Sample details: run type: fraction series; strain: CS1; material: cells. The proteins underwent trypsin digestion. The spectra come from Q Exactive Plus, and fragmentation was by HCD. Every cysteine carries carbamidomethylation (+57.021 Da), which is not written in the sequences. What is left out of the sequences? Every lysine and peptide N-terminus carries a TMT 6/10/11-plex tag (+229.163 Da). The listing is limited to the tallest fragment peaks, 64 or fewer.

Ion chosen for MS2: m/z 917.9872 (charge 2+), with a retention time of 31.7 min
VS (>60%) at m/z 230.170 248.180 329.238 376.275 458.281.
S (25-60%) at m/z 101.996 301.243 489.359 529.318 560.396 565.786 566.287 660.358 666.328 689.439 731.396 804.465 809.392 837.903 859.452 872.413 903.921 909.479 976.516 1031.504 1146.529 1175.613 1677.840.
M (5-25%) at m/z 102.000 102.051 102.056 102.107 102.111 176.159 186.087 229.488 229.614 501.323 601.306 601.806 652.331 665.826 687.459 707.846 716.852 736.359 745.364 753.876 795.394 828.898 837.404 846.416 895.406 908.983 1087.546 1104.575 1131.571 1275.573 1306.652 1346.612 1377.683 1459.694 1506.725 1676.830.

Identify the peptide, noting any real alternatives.
VEAMAQGDDEALK
Match probability: 99%
Other possibilities: none in contention

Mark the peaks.
* 102.056 = imm E
* 186.087 = int. QG
* 230.170 = cleaved tag
* 301.243 = a1
* 329.238 = b1
* 376.275 = y1
* 458.281 = b2
* 489.359 = y2
* 501.323 = a3
* 529.318 = b3
* 560.396 = y3
* 660.358 = b4
* 689.439 = y4
* 731.396 = b5
* 753.876 = y12 2+
* 804.465 = y5
* 859.452 = b6
* 908.983 = precursor-H2O 2+
* 909.479 = precursor-NH3 2+
* 976.516 = y7
* 1031.504 = b8
* 1087.546 = y8-NH3
* 1104.575 = y8
* 1146.529 = b9
* 1175.613 = y9
* 1275.573 = b10
* 1306.652 = y10
* 1346.612 = b11
* 1377.683 = y11
* 1459.694 = b12
* 1506.725 = y12